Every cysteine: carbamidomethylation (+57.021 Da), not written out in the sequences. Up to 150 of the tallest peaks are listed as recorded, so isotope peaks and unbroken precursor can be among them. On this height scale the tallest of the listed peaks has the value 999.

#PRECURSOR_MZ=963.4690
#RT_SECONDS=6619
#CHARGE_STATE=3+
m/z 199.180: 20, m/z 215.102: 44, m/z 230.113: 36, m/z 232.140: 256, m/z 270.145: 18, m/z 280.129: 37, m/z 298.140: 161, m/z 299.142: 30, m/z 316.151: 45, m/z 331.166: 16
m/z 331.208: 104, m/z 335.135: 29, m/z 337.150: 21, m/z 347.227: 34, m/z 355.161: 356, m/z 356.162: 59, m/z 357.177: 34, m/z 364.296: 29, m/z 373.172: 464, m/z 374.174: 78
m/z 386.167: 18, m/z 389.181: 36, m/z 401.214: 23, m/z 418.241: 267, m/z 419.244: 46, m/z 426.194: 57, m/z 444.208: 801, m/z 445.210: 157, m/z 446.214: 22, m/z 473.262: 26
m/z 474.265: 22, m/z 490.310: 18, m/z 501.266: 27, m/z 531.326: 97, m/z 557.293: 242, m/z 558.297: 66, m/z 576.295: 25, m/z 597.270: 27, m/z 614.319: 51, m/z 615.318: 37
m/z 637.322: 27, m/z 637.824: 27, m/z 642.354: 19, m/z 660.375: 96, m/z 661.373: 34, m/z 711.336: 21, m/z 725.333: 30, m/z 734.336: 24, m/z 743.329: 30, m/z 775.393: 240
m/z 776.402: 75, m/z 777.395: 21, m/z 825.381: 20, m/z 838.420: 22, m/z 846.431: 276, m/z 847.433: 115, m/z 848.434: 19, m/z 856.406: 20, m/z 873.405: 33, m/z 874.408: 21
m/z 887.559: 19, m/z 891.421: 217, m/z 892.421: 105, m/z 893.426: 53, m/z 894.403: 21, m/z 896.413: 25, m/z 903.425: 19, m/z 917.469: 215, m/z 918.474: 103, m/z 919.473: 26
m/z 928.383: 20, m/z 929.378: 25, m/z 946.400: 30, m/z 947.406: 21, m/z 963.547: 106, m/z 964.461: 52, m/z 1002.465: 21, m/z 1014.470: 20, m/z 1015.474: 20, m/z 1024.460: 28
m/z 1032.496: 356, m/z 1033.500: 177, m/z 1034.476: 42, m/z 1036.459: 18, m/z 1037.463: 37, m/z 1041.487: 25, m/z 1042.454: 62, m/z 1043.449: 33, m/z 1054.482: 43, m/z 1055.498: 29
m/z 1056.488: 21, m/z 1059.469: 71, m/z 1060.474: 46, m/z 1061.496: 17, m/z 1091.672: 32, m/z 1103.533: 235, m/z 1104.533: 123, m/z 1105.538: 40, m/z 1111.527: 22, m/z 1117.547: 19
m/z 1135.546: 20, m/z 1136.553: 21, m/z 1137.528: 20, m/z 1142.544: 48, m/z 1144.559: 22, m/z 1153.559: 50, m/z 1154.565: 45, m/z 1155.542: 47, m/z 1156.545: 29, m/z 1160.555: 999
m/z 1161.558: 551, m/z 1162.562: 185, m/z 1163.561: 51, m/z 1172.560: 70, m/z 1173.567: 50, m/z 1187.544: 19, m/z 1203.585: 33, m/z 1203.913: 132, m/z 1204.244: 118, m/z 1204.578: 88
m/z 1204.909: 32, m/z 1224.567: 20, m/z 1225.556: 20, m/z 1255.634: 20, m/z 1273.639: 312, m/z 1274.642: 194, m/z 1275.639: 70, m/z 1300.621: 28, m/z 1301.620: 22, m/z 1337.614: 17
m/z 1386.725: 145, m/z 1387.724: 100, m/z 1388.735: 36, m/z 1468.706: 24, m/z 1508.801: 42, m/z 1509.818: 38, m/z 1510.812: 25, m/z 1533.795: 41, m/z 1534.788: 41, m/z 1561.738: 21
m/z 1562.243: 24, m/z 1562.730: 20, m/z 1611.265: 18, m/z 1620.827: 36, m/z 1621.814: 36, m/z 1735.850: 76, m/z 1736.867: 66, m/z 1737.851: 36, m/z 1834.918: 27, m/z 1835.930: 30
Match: [Acetyl]-ATTGALGNYYVDSFLLGADAADELSVGR
Certainty: 0.99
Theoretical neutral mass: 2887.3876 Da
Precursor error: -0.8 ppm
Protein match: Homeobox protein Hox-A9 (HOXA9, P31269)
Position in protein: 2-29
Taxon: Homo sapiens
Observed mass: 2887.385 Da
Residues the ladder does not order: A1-T2, N8-Y9, D22-E23, G27-R28
Identified fragments: 215.102 b2 | 230.113 internal-TGA | 232.140 y2 | 298.140 b3-H2O | 299.142 b3-H2O iso1 | 316.151 b3 | 331.208 y3 | 335.135 internal-GNY | 355.161 b4-H2O | 356.162 b4-H2O iso1 | 357.177 internal-LGAD | 373.172 b4 | 374.174 b4 iso1 | 401.214 y4-NH3 | 418.241 y4 | 419.244 y4 iso1 | 426.194 b5-H2O | 444.208 b5 | 445.210 b5 iso1 | 446.214 b5 iso2 | 531.326 y5 | 557.293 b6 | 558.297 b6 iso1 | 614.319 b7 | 615.318 b7 iso1 | 637.322 y13++ | 637.824 y13++ iso1 | 642.354 y6-H2O | 711.336 b8-NH3 | 775.393 y7 | 776.402 y7 iso1 | 846.431 y8 | 847.433 y8 iso1 | 848.434 y8 iso2 | 873.405 b9-H2O | 874.408 b9-H2O iso1 | 891.421 b9 | 892.421 b9 iso1 | 893.426 b9 iso2 | 917.469 y9 | 918.474 y9 iso1 | 919.473 y9 iso2 | 1032.496 y10 | 1033.500 y10 iso1 | 1037.463 b10-NH3 | 1054.482 b10 | 1103.533 y11 | 1104.533 y11 iso1 | 1105.538 y11 iso2 | 1135.546 b11-H2O | 1136.553 b11-H2O iso1 | 1142.544 y12-H2O | 1153.559 b11 | 1154.565 b11 iso1 | 1160.555 y12 | 1161.558 y12 iso1 | 1162.562 y12 iso2 | 1163.561 y12 iso3 | 1255.634 y13-H2O | 1273.639 y13 | 1274.642 y13 iso1 | 1275.639 y13 iso2 | 1337.614 b13-H2O | 1386.725 y14 | 1387.724 y14 iso1 | 1388.735 y14 iso2 | 1533.795 y15 | 1534.788 y15 iso1 | 1620.827 y16 | 1735.850 y17 | 1736.867 y17 iso1 | 1834.918 y18 | 1835.930 y18 iso1

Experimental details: Sample origin: Homo sapiens. Conditions of this sample: strain: U2OS; extract: His10-SUMO-2 conjugate purification (denaturing). Enzyme: trypsin. Fragmentation: HCD.